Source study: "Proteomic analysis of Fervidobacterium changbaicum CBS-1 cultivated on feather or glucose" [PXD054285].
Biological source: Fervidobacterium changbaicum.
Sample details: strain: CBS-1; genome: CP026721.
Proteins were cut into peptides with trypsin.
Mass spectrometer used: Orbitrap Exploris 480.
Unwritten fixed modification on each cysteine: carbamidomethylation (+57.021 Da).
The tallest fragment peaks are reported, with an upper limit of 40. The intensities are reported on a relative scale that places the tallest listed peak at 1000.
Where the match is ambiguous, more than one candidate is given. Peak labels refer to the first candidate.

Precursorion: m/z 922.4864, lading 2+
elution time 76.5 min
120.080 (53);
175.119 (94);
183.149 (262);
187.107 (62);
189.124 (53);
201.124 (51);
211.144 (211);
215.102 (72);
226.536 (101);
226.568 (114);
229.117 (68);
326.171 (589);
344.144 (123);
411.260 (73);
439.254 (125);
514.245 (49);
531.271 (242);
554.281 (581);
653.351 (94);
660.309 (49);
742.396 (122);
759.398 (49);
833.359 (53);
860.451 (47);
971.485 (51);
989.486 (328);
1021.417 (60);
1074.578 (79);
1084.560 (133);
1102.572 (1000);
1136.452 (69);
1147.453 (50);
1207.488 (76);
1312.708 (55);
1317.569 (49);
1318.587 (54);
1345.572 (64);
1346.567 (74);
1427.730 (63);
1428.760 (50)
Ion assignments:
ion	m/z
y2 +VA	189.124
y7	742.396
b8	759.398
b9 +T	860.451
b10 +E	989.486
b11 +I	1102.572
b13 +PI	1312.708
b14 +D	1427.730
y5-H2O	514.245
b10-H2O	971.485
b11-H2O	1084.560
a11	1074.578
int(PID)	326.171
int(DID)	344.144
int(IPID)	439.254
int(PIDID)	554.281
int(PIDIDV)	653.351
Candidate sequences:
- KASAAQTTTEIPIDIDVA, very likely, 90%
Molecular formula: C79H134N20O30 | Monoisotopic mass: 1842.9575 Da | Share of listed intensity explained: 63% | From protein: Ig-like domain (Group 3) (CBS1_04245, A0ABX5QRR5) | Species: Fervidobacterium changbaicum | Neutral mass: 1842.958 Da | Cleavage: one end was not made by the enzyme